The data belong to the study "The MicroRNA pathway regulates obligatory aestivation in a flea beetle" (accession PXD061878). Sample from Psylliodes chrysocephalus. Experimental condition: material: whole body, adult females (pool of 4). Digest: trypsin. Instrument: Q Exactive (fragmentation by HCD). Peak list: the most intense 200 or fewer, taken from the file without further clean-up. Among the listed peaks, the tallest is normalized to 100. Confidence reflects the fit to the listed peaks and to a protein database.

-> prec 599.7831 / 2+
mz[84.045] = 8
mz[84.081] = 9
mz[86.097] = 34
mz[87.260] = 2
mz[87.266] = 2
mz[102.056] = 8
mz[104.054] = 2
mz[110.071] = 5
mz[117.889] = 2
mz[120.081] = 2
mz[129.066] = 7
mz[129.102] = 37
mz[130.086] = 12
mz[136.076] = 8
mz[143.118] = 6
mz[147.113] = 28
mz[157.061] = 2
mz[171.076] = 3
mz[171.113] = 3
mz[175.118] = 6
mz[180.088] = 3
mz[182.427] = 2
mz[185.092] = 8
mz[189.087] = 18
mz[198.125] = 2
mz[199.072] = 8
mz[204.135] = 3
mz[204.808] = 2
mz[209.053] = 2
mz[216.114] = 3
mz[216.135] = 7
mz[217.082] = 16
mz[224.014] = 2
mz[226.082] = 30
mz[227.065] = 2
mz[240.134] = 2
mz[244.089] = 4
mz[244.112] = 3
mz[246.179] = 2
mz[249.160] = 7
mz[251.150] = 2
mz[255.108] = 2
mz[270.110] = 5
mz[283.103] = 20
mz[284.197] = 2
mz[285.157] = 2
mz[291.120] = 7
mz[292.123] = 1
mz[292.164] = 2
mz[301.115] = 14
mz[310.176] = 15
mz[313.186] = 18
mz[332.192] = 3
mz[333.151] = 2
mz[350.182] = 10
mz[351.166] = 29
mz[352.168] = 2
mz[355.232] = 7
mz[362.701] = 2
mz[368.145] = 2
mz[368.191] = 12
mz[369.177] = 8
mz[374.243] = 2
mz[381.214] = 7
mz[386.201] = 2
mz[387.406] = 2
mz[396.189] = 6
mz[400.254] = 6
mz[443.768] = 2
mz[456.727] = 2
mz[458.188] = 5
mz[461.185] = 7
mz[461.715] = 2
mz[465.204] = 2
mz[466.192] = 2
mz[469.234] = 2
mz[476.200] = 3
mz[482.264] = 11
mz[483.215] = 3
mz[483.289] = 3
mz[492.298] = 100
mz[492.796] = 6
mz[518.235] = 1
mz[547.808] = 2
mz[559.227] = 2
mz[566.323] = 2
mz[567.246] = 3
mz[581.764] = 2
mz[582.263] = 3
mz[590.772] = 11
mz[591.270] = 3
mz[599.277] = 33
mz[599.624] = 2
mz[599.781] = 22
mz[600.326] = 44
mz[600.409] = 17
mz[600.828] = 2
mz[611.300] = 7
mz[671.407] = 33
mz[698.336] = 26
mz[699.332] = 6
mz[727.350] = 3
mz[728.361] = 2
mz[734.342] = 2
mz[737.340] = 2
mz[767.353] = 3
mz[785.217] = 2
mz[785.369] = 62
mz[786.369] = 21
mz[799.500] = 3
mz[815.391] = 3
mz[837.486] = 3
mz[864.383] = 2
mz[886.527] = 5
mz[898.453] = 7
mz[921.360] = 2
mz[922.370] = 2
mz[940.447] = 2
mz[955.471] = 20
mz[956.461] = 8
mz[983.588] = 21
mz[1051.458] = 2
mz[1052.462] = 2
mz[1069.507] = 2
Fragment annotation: {"84.045": "immonium E-H2O", "84.081": "immonium K-NH3", "86.097": "immonium L/I", "102.056": "a1", "129.102": "y1-H2O", "130.086": "y1-NH3", "136.076": "immonium Y", "147.113": "y1", "226.082": "b2-H2O", "227.065": "b2-NH3", "283.103": "b3-H2O", "285.157": "int NGL", "292.164": "y2-H2O", "301.115": "b3", "310.176": "y2", "381.214": "y3", "396.189": "b4-H2O", "469.234": "y9-H2O 2+", "482.264": "y4", "483.215": "b5-H2O", "599.781": "precursor 2+", "611.300": "y5", "698.336": "y6", "767.353": "y7-H2O", "785.369": "y7", "786.369": "y7 M+1", "898.453": "y8", "955.471": "y9", "1069.507": "y10"}
Assignment: ENGLSSETAYK (confidence 99%)
Modified residues: none; Calculated mass: 1197.5513 Da; Precursor mass error: +0.3 ppm; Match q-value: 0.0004; Source protein: Uncharacterized protein (PSYICH_LOCUS68, A0A9P0CEG4); Protein's organism: Psylliodes chrysocephalus; Neutral mass: 1197.552 Da